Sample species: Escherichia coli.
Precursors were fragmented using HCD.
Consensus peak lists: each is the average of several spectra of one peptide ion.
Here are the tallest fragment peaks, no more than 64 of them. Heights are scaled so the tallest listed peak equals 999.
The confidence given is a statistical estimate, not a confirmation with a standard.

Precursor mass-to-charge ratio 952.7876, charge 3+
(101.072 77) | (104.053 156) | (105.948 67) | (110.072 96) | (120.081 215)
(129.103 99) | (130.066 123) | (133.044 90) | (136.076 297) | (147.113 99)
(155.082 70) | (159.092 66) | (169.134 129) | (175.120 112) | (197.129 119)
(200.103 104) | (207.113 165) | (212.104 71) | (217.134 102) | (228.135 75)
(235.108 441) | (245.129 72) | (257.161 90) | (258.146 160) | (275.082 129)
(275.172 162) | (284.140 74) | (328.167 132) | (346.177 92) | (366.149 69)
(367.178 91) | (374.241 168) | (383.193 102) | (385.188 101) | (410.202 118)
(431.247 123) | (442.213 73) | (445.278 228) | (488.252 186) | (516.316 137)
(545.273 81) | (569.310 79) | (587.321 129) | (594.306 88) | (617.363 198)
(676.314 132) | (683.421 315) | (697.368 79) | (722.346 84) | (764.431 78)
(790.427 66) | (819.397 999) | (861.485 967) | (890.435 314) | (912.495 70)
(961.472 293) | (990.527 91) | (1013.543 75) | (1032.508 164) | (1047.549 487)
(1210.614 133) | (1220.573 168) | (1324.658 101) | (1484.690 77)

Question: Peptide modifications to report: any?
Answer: The answer is yes: carbamidomethylation on C13.

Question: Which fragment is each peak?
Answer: 147.11 is y1 +K, 275.17 is y2 +Q, 374.24 is y3 +V, 445.28 is y4 +A, 516.32 is y5 +A, 617.36 is y6 +T, 764.43 is y7 +F, 861.49 is y8 +P, 431.25 is y8(2+), 990.53 is y9 +E, 1047.55 is y10 +G, 1210.61 is y11 +Y, 1324.66 is y12 +N, 1484.69 is y13 +C[+57.0215], 235.11 is b2 +YA, 366.15 is b3 +M, 676.31 is b6 +PVN, 129.10 is y1-H2O, 257.16 is y2-H2O, 258.15 is y2-NH3, 207.11 is a2, 169.13 is internal PV-CO, 197.13 is internal PV, 200.10 is internal AQ, 212.10 is internal NP, 217.13 is internal PF-CO, 228.14 is internal VQ, 245.13 is internal PF, 275.08 is internal C[+57.0215]N, 284.14 is internal PW, 328.17 is internal MPV, 346.18 is internal PFT, 367.18 is internal PWT-H2O, 385.19 is internal PWT, 442.21 is internal MPVN, 488.25 is internal PFTAA, 569.31 is internal PWTIA, 587.32 is internal PFTAAV, 594.31 is internal PVNPW, 697.37 is internal PWTIAQ, 101.07 is Q immonium, 104.05 is M immonium, 120.08 is F immonium, 133.04 is C(cam) immonium, 136.08 is Y immonium, 159.09 is W immonium

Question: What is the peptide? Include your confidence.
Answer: YAMPVNPWTIAQC[+57.0215]NYGEPFTAAVQK
How sure: high, 99%

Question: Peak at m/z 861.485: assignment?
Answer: m/z 861.485 is due to y8, that is, the last 8 residues (PFTAAVQK), charge 1+.

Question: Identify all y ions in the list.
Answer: y1, y2, y3, y4, y5, y6, y7, y8, y9, y10, y11, y12 and y13.

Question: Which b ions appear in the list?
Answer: b2, b3 and b6.

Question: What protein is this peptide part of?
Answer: Imidazole glycerol phosphate synthase subunit HisH (hisH, P60595), residues 145 to 169.